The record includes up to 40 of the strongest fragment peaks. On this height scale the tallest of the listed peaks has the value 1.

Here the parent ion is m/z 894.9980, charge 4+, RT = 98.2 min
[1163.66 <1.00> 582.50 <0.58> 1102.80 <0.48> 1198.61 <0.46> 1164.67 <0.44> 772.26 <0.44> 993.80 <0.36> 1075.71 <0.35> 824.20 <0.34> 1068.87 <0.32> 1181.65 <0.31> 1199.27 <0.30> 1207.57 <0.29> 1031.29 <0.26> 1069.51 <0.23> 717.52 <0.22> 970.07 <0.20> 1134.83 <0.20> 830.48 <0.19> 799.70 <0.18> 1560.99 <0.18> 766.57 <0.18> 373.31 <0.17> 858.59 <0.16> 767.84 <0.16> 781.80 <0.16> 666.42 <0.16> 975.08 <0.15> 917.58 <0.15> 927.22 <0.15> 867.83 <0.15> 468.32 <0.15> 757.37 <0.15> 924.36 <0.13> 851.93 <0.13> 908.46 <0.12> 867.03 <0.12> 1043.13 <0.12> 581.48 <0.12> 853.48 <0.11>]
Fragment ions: no ion series assigned
Top candidate: no confident match
Precursor neutral mass: 3575.963 Da

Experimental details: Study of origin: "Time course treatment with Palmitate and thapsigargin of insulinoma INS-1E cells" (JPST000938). Sample source (organism): Rattus rattus. Peptides were produced with trypsin as the protease. MS/MS on LTQ Orbitrap Velos, fragmentation by CID. Expect fragment mass errors of up to 0.5 m/z.